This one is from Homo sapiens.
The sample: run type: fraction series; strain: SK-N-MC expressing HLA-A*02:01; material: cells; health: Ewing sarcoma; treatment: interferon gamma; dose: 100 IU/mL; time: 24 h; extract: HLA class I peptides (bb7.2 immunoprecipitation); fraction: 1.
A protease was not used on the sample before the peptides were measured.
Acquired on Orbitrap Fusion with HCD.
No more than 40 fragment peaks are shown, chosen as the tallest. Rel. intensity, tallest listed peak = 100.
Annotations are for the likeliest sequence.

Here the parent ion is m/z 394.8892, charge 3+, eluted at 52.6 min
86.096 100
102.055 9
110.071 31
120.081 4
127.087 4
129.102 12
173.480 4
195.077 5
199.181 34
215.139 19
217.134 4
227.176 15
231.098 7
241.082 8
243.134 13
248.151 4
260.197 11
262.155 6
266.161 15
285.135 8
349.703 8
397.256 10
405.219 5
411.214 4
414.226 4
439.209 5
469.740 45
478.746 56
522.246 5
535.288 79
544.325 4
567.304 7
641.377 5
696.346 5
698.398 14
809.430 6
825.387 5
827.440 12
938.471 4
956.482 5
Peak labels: y2 +KI at 260.197; y3 +H at 397.256; y4 +F at 544.325; y5 +P at 641.377; y6 +G at 698.398; y6++ at 349.703; y7 +E at 827.440; y7++ at 414.226; y8 +E at 956.482; y8++ at 478.746; y9++ +L at 535.288; b2 +IL at 227.176; y7-H2O at 809.430; y7-H2O++ at 405.219; y8-H2O at 938.471; y8-H2O++ at 469.740; a2 at 199.181; internal LE-CO at 215.139; internal LE at 243.134; internal HK at 266.161; internal FH at 285.135; internal GPFH at 439.209; L/I immonium at 86.096; E immonium at 102.055; H immonium at 110.071; F immonium at 120.081
Hits:
- ILEEGPFHKI, secure
Formula: C56H87N13O15
Calculated mass: 1181.6445 Da
Bonds covered: 8 of 9
From protein: Schlafen family member 11 (SLFN11, Q7Z7L1)
Protein positions: 160-169
Neutral mass: 1181.646 Da
Order not fixed by the main ion series: K9-I10